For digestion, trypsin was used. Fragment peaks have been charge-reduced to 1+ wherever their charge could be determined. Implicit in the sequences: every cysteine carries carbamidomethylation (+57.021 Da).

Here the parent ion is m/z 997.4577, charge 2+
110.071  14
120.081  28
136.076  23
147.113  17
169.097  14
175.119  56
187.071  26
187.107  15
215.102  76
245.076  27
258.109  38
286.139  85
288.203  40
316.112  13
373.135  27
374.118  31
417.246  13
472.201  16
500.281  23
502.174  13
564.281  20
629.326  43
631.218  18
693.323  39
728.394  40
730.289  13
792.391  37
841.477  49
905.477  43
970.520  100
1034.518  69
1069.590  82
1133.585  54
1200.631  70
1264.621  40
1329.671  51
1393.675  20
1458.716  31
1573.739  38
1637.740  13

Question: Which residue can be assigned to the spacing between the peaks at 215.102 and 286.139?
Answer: Observed difference: 71.037. Matching residue: alanine (A). Residue mass: 71.037.

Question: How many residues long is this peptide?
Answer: A total of 17 residues.

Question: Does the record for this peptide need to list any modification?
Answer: Modified: yes (oxidation on M14).

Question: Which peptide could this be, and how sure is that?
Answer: VDAADEEMVELVEM[Oxidation]EIR
Certainty: very strong, 99%

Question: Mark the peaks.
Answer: 175.119 (y1); 187.071 (internal-DA); 187.107 (a2); 215.102 (b2); 245.076 (internal-DE); 258.109 (internal-DAA); 286.139 (b3); 288.203 (y2); 316.112 (internal-ADE); 373.135 (internal-DAAD); 374.118 (internal-DEE); 417.246 (y3); 472.201 (b5); 500.281 (y4-CH4SO); 564.281 (y4); 629.326 (y5-CH4SO); 693.323 (y5); 728.394 (y6-CH4SO); 730.289 (b7); 792.391 (y6); 841.477 (y7-CH4SO); 905.477 (y7); 970.520 (y8-CH4SO); 1034.518 (y8); 1069.590 (y9-CH4SO); 1133.585 (y9); 1200.631 (y10-CH4SO); 1264.621 (y10); 1329.671 (y11-CH4SO); 1393.675 (y11); 1458.716 (y12-CH4SO); 1573.739 (y13-CH4SO); 1637.740 (y13)